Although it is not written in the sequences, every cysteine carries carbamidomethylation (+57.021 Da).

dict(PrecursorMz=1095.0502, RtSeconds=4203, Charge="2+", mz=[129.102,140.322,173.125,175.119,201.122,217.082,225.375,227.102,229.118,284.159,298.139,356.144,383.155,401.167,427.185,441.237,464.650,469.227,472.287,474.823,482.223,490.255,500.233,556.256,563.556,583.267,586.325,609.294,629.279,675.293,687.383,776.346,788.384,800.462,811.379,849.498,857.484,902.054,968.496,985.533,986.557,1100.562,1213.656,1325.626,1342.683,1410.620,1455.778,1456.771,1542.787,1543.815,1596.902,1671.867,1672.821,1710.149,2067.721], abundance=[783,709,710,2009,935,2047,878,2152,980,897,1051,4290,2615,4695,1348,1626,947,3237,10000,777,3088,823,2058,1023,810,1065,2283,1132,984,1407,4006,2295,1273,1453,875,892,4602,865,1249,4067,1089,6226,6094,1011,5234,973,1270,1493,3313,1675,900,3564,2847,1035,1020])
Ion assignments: y1 at 175.119, y4 at 472.287, y5 at 586.325, y6 at 687.383, y7 at 800.462, y8 at 857.484, y9 at 985.533, y10 at 1100.562, y11 at 1213.656, y12 at 1342.683, y13 at 1455.778, y14 at 1542.787, y15 at 1671.867, b2 at 217.082, b4-H2O at 401.167, b5-H2O at 500.233, b6-H2O at 629.279, int. TV at 201.122, int. VE at 229.118, y13+i at 1456.771
Match: SETTVESLELDQGLTNPSLR [99%]
PTMs: none
Elemental formula: C91H153N25O37
Monoisotopic mass: 2188.0859 Da
Error: -0.0 ppm
Matched intensity: 58%
Bond coverage: 14 of 19
Source protein: Chromodomain-helicase-DNA-binding protein 6 (CHD6, Q8TD26)
Position in protein: 203-222
Protein's organism: Homo sapiens
Measured neutral mass: 2188.086 Da
Residues whose order the peaks leave open: S1-E2, T3-V5, P17-L19

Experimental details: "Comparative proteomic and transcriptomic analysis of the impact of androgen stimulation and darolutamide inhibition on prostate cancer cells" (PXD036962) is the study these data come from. The origin of the sample is Homo sapiens. Sample details: strain: VCaP; material: prostate cancer cell line. The peptides come from proteins digested with trypsin. Instrument: Q Exactive Plus, HCD.